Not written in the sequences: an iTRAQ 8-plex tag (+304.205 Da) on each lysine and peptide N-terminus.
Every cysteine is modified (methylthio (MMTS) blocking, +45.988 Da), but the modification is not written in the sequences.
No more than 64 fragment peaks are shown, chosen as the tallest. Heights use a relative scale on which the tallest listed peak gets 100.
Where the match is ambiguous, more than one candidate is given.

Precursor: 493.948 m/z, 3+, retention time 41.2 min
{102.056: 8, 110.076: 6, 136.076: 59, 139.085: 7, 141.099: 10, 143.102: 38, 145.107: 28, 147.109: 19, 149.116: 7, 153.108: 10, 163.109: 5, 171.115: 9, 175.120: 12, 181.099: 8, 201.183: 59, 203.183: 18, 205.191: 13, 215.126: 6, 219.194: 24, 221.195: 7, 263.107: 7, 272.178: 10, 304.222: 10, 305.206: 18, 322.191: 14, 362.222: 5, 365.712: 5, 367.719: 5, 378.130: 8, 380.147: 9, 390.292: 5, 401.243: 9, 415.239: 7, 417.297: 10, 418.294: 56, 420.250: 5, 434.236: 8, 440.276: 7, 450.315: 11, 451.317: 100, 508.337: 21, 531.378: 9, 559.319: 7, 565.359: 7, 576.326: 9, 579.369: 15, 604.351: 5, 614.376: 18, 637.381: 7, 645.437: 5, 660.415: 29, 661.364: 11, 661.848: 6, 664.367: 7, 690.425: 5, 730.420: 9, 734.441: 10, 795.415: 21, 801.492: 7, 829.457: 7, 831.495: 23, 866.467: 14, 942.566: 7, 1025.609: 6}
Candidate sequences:
* IFDDAYK (0.95)
Modified residues: only the fixed ones | Theoretical neutral mass: 1478.8231 Da | Share of listed intensity explained: 29% | Bond coverage: 5 of 6 | Source protein: Vesicle-fusing ATPase (NSF, P46459) | Protein positions: 588-594 | Taxon: Homo sapiens
Ions assigned:
mz,ion
451.317,y1
136.076,immonium Y
418.294,b1
795.415,b4
614.376,y2
378.130,internal-FDD
565.359,b2
390.292,a1

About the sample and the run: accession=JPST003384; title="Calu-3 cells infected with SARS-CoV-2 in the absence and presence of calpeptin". The material is from Homo sapiens. Sample details: strain: Calu-3; material: cells. Proteolysis: trypsin. MS instrument: TripleTOF 5600.